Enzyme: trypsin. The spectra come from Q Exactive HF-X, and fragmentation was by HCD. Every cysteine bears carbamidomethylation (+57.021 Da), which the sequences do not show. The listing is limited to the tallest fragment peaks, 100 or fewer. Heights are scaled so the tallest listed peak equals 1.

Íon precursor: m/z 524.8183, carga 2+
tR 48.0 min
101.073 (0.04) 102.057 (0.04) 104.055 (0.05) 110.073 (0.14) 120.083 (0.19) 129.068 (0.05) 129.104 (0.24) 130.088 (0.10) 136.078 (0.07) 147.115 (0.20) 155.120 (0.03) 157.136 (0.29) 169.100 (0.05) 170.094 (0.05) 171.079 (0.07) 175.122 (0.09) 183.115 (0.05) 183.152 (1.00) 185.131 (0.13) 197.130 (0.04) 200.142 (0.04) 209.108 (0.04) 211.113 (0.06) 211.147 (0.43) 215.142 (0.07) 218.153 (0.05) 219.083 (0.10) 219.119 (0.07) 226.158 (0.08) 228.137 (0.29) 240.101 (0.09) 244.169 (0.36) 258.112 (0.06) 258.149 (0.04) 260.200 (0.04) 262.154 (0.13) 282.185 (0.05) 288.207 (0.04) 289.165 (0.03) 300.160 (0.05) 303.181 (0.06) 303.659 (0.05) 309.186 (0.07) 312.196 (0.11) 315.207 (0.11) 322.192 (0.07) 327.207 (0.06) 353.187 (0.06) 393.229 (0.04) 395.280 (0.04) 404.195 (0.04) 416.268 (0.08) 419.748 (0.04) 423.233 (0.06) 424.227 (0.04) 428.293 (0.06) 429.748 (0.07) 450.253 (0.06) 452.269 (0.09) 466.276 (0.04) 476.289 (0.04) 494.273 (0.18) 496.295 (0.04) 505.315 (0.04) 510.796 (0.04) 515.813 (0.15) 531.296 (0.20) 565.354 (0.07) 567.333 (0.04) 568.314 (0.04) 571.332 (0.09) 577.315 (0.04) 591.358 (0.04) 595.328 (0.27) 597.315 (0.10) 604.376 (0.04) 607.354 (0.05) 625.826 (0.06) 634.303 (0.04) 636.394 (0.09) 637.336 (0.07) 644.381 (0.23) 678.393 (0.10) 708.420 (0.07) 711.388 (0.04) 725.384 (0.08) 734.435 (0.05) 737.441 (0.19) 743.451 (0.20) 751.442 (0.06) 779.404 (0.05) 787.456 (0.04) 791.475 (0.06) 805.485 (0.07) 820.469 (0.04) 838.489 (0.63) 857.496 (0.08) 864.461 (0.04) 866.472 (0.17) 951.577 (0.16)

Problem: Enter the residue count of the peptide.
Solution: Peptide length = 10 residues.

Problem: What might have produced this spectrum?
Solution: PLTTALHAPK - firm

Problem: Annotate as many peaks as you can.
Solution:
ion	m/z
y1	147.115
y2	244.169
y3	315.207
y4	452.269
y5	565.354
y6	636.394
y7	737.441
y8	838.489
y8 2+	419.748
y9	951.577
y9 2+	476.289
b2	211.147
b3	312.196
b7	734.435
y1-H2O	129.104
y1-NH3	130.088
y2-H2O	226.158
b5-H2O	466.276
b8-H2O	787.456
a2	183.152
precursor-H2O 2+	515.813
internal ALH	322.192
internal ALHA	393.229
imm. H	110.073

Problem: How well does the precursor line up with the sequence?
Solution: Theoretical m/z 524.8111; mass error +13.7 ppm.

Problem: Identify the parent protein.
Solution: MBL fold metallo-hydrolase (RAK27_00565, A0AAW9JRE9, Carnobacterium maltaromaticum), residues 95 to 104.